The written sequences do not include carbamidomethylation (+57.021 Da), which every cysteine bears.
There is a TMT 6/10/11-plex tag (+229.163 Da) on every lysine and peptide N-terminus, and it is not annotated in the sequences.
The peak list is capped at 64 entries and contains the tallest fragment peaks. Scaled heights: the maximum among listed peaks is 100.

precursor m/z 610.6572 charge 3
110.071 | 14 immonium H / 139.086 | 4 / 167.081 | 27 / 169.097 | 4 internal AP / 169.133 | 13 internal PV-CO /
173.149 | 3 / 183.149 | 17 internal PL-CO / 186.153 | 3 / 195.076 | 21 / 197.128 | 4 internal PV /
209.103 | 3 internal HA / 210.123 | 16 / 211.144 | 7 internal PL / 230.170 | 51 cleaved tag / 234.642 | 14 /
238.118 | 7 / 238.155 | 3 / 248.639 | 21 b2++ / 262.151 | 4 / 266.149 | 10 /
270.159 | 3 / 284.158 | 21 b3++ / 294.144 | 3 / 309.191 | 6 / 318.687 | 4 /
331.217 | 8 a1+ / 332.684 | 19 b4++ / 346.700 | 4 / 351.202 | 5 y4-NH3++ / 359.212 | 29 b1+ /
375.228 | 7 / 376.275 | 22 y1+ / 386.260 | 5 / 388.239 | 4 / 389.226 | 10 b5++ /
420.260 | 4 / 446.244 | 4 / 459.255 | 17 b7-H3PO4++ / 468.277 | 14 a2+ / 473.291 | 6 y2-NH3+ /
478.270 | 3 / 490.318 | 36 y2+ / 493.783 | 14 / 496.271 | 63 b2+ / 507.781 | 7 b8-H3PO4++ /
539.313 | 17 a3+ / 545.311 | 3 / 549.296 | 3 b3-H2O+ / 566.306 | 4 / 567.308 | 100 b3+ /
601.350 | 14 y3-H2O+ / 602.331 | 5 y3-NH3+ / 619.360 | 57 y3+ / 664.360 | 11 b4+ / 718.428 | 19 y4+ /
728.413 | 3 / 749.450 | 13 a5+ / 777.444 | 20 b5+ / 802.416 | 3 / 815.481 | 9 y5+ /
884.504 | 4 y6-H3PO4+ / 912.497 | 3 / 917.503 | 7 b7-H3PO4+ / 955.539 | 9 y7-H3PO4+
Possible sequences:
* EHAPLAS[+79.9663]PVENK - 0.99
Elemental formula: C72[13C]8H131N18[15N]2O26P
Theoretical neutral mass: 1828.9490 Da
Precursor error: +0.4 ppm
Cleavages seen: 10 of 11
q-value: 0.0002
Source protein: Zinc finger and BTB domain-containing protein 21 (ZBTB21, Q9ULJ3)
Location: 708-719
Protein's organism: Homo sapiens
Precursor neutral mass: 1828.950 Da

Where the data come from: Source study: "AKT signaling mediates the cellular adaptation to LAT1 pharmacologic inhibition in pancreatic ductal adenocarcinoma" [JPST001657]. Sampled organism(s): Homo sapiens. Digestion protease: trypsin. The instrument in this experiment was Q Exactive.